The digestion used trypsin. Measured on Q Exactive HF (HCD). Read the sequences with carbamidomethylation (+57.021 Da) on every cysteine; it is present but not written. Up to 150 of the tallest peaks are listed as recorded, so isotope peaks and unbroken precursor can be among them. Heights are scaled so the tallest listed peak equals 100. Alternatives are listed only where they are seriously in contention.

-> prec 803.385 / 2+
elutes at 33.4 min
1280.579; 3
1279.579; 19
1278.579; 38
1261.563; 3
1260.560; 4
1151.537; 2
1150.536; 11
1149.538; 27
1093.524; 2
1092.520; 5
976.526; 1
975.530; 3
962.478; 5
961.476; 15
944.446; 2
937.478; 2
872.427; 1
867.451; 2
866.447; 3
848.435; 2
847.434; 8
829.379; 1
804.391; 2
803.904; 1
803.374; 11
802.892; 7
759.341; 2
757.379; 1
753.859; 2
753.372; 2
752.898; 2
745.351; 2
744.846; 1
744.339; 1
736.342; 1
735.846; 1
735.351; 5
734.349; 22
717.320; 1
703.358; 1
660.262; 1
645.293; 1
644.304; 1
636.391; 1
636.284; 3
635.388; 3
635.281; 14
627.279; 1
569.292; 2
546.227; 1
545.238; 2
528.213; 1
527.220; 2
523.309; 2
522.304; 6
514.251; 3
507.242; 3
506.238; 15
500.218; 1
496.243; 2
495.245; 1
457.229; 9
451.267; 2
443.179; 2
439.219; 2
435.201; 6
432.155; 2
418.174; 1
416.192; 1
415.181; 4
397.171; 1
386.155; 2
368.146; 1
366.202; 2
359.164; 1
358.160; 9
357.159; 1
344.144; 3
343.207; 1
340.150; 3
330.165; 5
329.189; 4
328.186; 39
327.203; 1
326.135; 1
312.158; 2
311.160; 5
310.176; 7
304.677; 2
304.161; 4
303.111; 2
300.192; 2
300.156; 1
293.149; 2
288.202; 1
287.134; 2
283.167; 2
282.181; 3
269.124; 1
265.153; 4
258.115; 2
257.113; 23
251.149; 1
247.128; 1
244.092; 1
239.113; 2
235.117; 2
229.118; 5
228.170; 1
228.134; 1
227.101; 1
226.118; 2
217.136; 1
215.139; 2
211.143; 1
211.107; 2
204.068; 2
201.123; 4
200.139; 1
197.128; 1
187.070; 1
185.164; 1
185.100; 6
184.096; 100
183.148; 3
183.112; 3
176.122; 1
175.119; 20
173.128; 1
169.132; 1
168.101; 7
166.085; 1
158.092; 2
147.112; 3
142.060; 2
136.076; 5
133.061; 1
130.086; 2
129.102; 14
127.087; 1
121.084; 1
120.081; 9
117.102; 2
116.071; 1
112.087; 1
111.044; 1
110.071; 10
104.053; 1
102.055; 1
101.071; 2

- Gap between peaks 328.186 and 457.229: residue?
  Subtraction gives 129.043, which matches the residue mass of glutamate (E) (129.043).

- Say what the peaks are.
  y(1) at 175.119, y(2) at 304.161, y(3) at 435.201, y(4) at 506.238, y(5) at 635.281, y(6) at 734.349, y(7) at 847.434, y(8) at 961.476, y(9) at 1092.520, y(10) at 1149.538, y(11) at 1278.579, b(2) at 328.186, b(3) at 457.229, b(4) at 514.251, b(5) at 645.293, b(6) at 759.341, y(1)-NH3 at 158.092, y(2)-NH3 at 287.134, y(3)-NH3 at 418.174, y(6)-NH3 at 717.320, y(8)-NH3 at 944.446, y(11)-H2O at 1260.560, b(2)-H2O at 310.176, b(2)-NH3 at 311.160, b(3)-H2O at 439.219, b(4)-H2O at 496.243, b(5)-H2O at 627.279, a(2) at 300.192, int. EG at 187.070, int. NI-CO at 200.139, int. VE-CO at 201.123, int. VE-H2O at 211.107, int. NI at 228.134, int. VE at 229.118, int. VEA at 300.156, int. GMN at 303.111, int. NIV at 327.203, int. K(+100.02)E-CO at 330.165, int. K(+100.02)E-H2O at 340.150, int. K(+100.02)E at 358.160, int. K(+100.02)EG-H2O at 397.171, int. K(+100.02)EG at 415.181, int. EGMN at 432.155, E immonium at 102.055, M immonium at 104.053, R-NH3 immonium at 112.087, y(1) iso1 at 176.122, b(2) iso1 at 329.189, int. K(+100.02)E iso1 at 359.164, y(4) iso1 at 507.242, y(5) iso1 at 636.284, y(6) iso1 at 735.351, y(7) iso1 at 848.435, y(8) iso1 at 962.478, y(9) iso1 at 1093.524, y(10) iso1 at 1150.536, y(10) iso2 at 1151.537, y(11)-H2O iso1 at 1261.563, y(11) iso1 at 1279.579, y(11) iso2 at 1280.579

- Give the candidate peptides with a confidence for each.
  VK(+100.02)EGMNIVEAMER
Probability correct: 99%

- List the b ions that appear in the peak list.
  b2, b3, b4, b5 and b6.

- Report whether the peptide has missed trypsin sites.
  Zero missed sites.

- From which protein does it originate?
  Peptidyl-prolyl cis-trans isomerase A (Ppia, P17742), residues 132 to 144.

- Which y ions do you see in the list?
  y1, y2, y3, y4, y5, y6, y7, y8, y9, y10 and y11.